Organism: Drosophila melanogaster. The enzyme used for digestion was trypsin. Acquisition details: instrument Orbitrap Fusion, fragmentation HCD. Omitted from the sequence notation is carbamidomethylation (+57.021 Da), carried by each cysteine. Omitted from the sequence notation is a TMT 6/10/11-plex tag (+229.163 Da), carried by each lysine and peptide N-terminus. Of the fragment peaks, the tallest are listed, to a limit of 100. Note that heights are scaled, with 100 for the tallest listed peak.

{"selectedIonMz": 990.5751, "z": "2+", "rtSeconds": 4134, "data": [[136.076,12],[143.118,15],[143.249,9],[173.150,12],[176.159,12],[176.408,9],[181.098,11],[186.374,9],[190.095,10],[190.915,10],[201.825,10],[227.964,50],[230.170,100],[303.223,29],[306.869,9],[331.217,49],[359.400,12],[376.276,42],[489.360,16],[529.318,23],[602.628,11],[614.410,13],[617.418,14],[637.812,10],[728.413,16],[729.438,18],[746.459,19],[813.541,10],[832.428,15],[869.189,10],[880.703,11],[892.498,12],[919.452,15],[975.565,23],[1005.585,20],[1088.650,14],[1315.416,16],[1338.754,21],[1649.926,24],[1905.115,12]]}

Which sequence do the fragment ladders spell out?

At charge 2+, a precursor m/z of 990.5751 gives a neutral mass of 1979.136 Da.

The y-ion series, read from the C-terminus, with a start of 19.018 (water plus a proton):
y1 376.276: +357.258 = K(+229.16)
y2 489.360: +113.084 = L/I
y3 617.418: +128.058 = Q
y4 746.459: +129.041 = E
y6 975.565: +229.106 = a gap, perhaps Q + T
y7 1088.650: +113.085 = L/I
y9 1338.754: +250.104 = a gap, perhaps S + Y
y? 1649.926: +311.172 = a gap (residues unknown)
Difference between MH+ and the last y ion: 330.22 = T with the terminal +229.16

b ions in order from the N-terminus, measured from a proton (1.007):
b1 331.217: +330.210 = T with the terminal +229.16
b3 529.318: +198.101 = a gap, perhaps P + T
b5 729.438: +200.120 = a gap, perhaps L/I + S, or T + V
b6 892.498: +163.060 = Y
b7 1005.585: +113.087 = L/I

b 529.318 plus y 1338.754 differs from the neutral mass plus two protons by 113.08 = L/I
b 729.438 plus y 1338.754 differs from the neutral mass plus two protons by 87.04 = S

Sequence with mass gaps: T[198.101 Da]LSYL[229.106 Da]EQLK. L is written for L/I.

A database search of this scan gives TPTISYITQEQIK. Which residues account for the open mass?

PT accounts for the 198.101 gap (calc. 198.100).
TQ accounts for the 229.106 gap (calc. 229.106).
The whole peptide comes to 1979.134 Da, against 1979.136 measured.

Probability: 0.99
Peak labels:
* 136.076 = imm Y
* 230.170 = cleaved tag
* 303.223 = a1
* 331.217 = b1
* 376.276 = y1
* 489.360 = y2
* 529.318 = b3
* 617.418 = y3
* 729.438 = b5
* 746.459 = y4
* 892.498 = b6
* 975.565 = y6
* 1005.585 = b7
* 1088.650 = y7
* 1338.754 = y9
* 1649.926 = y12